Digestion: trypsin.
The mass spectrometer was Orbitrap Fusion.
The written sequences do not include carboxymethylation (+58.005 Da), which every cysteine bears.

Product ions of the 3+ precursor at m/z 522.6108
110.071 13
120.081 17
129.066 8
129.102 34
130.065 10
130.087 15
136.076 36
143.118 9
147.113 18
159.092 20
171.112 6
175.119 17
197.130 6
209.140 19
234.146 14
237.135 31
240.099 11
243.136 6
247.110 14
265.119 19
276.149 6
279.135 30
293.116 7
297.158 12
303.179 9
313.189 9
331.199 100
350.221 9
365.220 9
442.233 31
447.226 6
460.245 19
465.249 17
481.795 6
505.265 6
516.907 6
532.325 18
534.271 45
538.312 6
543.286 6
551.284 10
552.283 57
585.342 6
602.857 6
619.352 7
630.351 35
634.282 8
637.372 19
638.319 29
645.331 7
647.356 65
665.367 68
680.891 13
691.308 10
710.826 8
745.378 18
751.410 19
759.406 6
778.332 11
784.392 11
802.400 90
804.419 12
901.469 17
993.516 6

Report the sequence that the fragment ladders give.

The precursor appears at m/z 522.6108 with charge 3+; its neutral mass is 1564.811 Da.

Series: y; read from: C-terminus; start: water plus a proton (19.018):
y1 147.113: +128.095 = K
y2 234.146: +87.033 = S
y3 331.199: +97.053 = P
y4 460.245: +129.046 = E
y6 630.351: +170.106 = a gap, perhaps A + V, or G + L/I
y7 745.378: +115.027 = D
y8 802.400: +57.022 = G
y9 901.469: +99.069 = V
Delta (MH+ - last y): 664.35 = a gap that this step does not resolve

b-ion ladder, read starting at the N-terminus, from a single proton (1.007):
b2 237.135: +236.128 = a gap, perhaps H + V
b3 350.221: +113.086 = L/I
b4 465.249: +115.028 = D
b5 552.283: +87.034 = S
b6 665.367: +113.084 = L/I
b ion 993.516: +328.149 = a gap that this step does not resolve

From b 993.516, y 630.351 and the neutral mass: 57.04 = G
From b 993.516, y 460.245 and the neutral mass: 113.06 = L/I

What the steps support is <gap 236.128>LDSLVGDGLEPSK; they leave the rest open. I and L are not distinguished.

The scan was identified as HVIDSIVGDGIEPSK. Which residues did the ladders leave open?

The gap of 236.128 is HV, calculated 236.127.
Whole peptide: calculated 1564.810 Da, measured 1564.811.

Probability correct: 0.99
Assignments:
- 331.199: y3
- 802.400: y8
- 665.367: b6
- 647.356: b6-H2O
- 552.283: b5
- 534.271: b5-H2O
- 630.351: y6
- 129.102: y1-H2O
- 237.135: b2
- 442.233: y4-H2O
- 209.140: a2
- 637.372: a6
- 460.245: y4
- 745.378: y7
- 147.113: y1
- 901.469: y9
- 465.249: b4
- 130.087: y1-NH3
- 234.146: y2
- 110.071: immonium H
- 784.392: y8-H2O
- 313.189: y3-H2O
- 143.118: internal GI-CO
- 350.221: b3
- 243.136: internal IE
- 171.112: internal GI
- 993.516: b10